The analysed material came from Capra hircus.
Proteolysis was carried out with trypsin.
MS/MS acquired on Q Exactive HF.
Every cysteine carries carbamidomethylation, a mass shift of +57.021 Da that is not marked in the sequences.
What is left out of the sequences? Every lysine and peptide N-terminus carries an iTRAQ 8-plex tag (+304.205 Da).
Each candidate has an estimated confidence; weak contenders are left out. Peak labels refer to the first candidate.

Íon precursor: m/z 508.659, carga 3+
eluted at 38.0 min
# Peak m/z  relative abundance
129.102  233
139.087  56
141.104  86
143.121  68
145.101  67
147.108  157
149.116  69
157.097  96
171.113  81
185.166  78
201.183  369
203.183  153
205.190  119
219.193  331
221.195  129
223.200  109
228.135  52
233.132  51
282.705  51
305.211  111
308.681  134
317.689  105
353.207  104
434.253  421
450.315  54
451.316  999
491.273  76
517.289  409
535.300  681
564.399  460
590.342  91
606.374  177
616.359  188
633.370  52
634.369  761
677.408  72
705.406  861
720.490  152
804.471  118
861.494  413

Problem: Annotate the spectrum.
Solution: y1 451.32, y2 564.40, y2++ 282.71, y4 720.49, b1 434.25, b3 634.37, b5 804.47, b6 861.49, b3-H2O 616.36, a3 606.37, int. GV-CO 129.10, int. GV 157.10, int. LG 171.11, int. LGG 228.14, tag ion 305.21

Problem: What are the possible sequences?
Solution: ESILGGVLK
Probability: 99%

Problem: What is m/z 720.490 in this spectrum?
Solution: That peak, m/z 720.490, is y4: the last 4 residues (GVLK), charge 1+.

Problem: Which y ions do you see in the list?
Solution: y1, y2 and y4.